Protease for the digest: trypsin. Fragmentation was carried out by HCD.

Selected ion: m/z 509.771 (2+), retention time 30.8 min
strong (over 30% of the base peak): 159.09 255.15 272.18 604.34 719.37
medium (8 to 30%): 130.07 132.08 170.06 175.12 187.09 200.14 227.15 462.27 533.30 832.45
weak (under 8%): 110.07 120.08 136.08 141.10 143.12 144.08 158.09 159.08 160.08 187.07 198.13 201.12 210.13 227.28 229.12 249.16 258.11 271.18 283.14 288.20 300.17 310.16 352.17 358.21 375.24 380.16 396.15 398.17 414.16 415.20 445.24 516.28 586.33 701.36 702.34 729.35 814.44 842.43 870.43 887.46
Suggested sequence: WIDAASSLR
Est. probability: 99%
PTMs: none; Elemental formula: C45H71N13O14; Monoisotopic mass: 1017.5243 Da; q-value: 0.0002; Residues the ladder does not order: none
Peak assignments: 175.12 is y1, 288.20 is y2, 375.24 is y3, 462.27 is y4, 533.30 is y5, 604.34 is y6, 719.37 is y7, 832.45 is y8, 300.17 is b2, 415.20 is b3, 158.09 is y1-NH3, 271.18 is y2-NH3, 358.21 is y3-NH3, 445.24 is y4-NH3, 516.28 is y5-NH3, 586.33 is y6-H2O, 701.36 is y7-H2O, 702.34 is y7-NH3, 814.44 is y8-H2O, 272.18 is a2, 159.08 is AS internal, 187.07 is DA internal, 201.12 is SL internal, 229.12 is ID internal, 258.11 is DAA internal, 159.09 is W immonium